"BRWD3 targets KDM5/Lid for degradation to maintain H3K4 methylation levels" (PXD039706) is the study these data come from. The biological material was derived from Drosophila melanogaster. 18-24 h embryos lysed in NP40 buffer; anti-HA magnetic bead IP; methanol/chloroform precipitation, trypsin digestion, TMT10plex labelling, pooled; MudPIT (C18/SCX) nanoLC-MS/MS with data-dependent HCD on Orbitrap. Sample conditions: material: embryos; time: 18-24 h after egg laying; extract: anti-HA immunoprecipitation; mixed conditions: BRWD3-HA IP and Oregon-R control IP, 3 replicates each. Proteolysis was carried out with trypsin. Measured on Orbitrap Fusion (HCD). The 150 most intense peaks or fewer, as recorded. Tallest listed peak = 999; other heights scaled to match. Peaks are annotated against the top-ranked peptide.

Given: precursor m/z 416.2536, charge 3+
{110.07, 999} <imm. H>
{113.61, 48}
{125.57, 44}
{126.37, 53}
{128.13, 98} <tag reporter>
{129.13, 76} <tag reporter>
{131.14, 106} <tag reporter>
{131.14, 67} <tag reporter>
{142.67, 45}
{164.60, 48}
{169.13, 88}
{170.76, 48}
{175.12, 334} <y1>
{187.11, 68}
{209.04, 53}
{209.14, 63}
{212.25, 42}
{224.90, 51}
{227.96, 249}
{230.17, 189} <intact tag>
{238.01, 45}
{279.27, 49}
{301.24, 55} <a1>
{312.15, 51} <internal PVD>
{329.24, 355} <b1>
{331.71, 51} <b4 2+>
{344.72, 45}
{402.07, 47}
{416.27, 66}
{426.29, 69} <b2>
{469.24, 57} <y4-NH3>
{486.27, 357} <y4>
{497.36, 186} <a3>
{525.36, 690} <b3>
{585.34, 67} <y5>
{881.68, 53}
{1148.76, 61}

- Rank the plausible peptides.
  (tmt)-VPVHVPVDR (firm)